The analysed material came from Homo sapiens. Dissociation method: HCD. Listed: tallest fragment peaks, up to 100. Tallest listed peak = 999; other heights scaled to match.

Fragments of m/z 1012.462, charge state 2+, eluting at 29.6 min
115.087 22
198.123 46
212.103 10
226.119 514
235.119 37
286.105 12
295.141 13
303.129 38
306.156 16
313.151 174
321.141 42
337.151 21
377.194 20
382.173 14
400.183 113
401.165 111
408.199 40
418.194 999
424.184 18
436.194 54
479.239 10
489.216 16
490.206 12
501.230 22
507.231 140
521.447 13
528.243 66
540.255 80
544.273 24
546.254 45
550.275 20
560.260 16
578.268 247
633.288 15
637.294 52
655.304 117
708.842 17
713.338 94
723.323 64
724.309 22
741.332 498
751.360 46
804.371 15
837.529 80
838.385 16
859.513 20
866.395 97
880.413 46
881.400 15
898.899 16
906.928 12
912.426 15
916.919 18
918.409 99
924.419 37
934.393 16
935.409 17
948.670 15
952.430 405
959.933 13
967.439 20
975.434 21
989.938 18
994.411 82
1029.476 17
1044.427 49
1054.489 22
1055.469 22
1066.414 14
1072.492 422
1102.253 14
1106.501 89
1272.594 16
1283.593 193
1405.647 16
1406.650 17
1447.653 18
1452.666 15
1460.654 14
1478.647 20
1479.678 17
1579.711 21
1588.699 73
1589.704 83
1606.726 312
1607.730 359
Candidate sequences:
#1 SNPHAAYPNPGPSTSQPQSS, 0.99
PTMs: none; Calculated mass: 2022.9031 Da; Share of listed intensity explained: 83%; Protein: Cyclin-dependent kinase 8 (CDK8, P49336); Species: Homo sapiens; Residues whose order the peaks leave open: S1-H4, P12-T14, Q18-S19
Labelled peaks: int QP-CO 198.123, int NP 212.103, int QP 226.119, int PH 235.119, int SQP-H2O 295.141, y3-H2O 303.129, int PHA 306.156, int SQP 313.151, y3 321.141, int PHAA 377.194, y4-H2O 400.183, y4-NH3 401.165, a4 408.199, y4 418.194, b4 436.194, a5 479.239, b5-H2O 489.216, b5-NH3 490.206, int PSTSQ 501.230, b5 507.231, y5-H2O 528.243, int PHAAY 540.255, y5 546.254, a6 550.275, b6-H2O 560.260, b6 578.268, y6 633.288, a7 713.338, b7-H2O 723.323, b7-NH3 724.309, b7 741.332, b8 838.385, y9 918.409, b9-NH3 935.409, b9 952.430, b19(2+) 959.933, y10 975.434, y11-H2O 1054.489, y11-NH3 1055.469, y11 1072.492, b11 1106.501, y13 1283.593, b15-H2O 1460.654, b16-NH3 1589.704, b16 1606.726, b16 isotope 1607.730